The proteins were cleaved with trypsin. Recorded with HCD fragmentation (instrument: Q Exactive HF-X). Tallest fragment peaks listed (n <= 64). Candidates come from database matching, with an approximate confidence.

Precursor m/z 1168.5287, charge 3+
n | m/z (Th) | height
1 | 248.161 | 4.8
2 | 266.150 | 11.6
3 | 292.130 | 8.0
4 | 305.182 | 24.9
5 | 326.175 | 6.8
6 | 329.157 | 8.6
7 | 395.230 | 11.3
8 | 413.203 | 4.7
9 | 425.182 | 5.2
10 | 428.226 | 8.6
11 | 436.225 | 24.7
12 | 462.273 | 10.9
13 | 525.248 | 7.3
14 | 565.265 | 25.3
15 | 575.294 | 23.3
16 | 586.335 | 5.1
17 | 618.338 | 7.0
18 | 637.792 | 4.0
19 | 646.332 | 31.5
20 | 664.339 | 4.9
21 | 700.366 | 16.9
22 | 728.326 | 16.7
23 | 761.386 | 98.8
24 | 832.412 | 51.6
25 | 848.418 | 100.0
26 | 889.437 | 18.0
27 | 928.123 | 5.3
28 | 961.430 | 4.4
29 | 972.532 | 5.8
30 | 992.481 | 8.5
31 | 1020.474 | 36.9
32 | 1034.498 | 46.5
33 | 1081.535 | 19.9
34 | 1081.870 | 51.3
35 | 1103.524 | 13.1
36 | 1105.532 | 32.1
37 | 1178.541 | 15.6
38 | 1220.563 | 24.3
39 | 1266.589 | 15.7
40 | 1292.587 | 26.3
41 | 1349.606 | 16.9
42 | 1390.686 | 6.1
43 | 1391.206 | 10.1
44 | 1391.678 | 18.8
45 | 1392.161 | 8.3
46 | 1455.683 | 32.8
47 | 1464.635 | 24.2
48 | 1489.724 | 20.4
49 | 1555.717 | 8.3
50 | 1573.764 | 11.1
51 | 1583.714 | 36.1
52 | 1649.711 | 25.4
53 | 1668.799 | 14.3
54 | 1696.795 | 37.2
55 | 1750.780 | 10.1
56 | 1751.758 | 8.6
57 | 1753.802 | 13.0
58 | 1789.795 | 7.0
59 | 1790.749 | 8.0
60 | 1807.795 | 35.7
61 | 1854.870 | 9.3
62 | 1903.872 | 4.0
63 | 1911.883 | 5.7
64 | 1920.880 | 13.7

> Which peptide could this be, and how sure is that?
DGRVFAWGMGTNYQLGTGQDEDAWSPVEMTGK
Est. probability: 0.99
Also possible: none

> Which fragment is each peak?
ion	m/z
int(YQ)	292.130
y3	305.182
b3	329.157
int(SPVE)	413.203
b4	428.226
y4	436.225
y5	565.265
b5	575.294
a6	618.338
b12-H2O++	637.792
b6	646.332
y6	664.339
b13++	728.326
y7	761.386
b7	832.412
y8	848.418
b8	889.437
a9	992.481
b9	1020.474
y9	1034.498
y10	1105.532
b11	1178.541
y11	1220.563
b12	1292.587
y12	1349.606
y13	1464.635
a14	1555.717
b14	1583.714
y15	1649.711
a15	1668.799
b15	1696.795
b16	1753.802
y17-NH3	1790.749
y17	1807.795
b17	1854.870
b18	1911.883
y18	1920.880